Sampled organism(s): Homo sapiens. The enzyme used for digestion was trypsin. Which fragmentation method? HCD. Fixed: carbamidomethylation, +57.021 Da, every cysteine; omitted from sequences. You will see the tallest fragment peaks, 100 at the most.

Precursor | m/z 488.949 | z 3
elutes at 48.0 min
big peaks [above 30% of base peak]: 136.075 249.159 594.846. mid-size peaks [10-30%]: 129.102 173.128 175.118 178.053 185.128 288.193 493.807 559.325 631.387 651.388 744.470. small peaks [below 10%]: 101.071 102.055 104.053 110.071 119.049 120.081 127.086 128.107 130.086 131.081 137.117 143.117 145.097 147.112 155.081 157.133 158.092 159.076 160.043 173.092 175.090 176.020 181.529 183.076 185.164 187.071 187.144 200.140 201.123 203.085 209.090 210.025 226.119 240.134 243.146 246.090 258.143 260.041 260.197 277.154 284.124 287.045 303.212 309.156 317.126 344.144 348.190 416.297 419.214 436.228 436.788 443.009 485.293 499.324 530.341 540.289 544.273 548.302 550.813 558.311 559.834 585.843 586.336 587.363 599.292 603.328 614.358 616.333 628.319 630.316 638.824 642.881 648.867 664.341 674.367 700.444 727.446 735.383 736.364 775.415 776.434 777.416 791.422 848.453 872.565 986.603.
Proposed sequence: YLAMNKLTNIKR
Conf.: 0.99
Molecular formula: C65H113N19O17S | Calculated mass: 1463.8283 Da | Intensity explained: 57% | Protein's organism: Homo sapiens
Fragment ions: imm M at 104.053, imm Y at 136.075, internal-LA-28 at 157.133, y1-17 at 158.092, internal-AM-28 at 175.090, y1 at 175.118, internal-LA at 185.128, y3-17^2 at 200.140, internal-AM at 203.085, internal-NK at 243.146, internal-MN at 246.090, a2 at 249.159, b2 at 277.154, y2 at 303.212, internal-AMN at 317.126, b3 at 348.190, y3 at 416.297, y7^2 at 436.788, y8-17^2 at 485.293, y8^2 at 493.807, y4 at 530.341, y9-17^2 at 550.813, y9^2 at 559.325, y10-18^2 at 585.843, y10-17^2 at 586.336, y10^2 at 594.846, y5-17 at 614.358, y5 at 631.387, y11-17^2 at 642.881, y11^2 at 651.388, y6-17 at 727.446, y6 at 744.470, y7 at 872.565, y8 at 986.603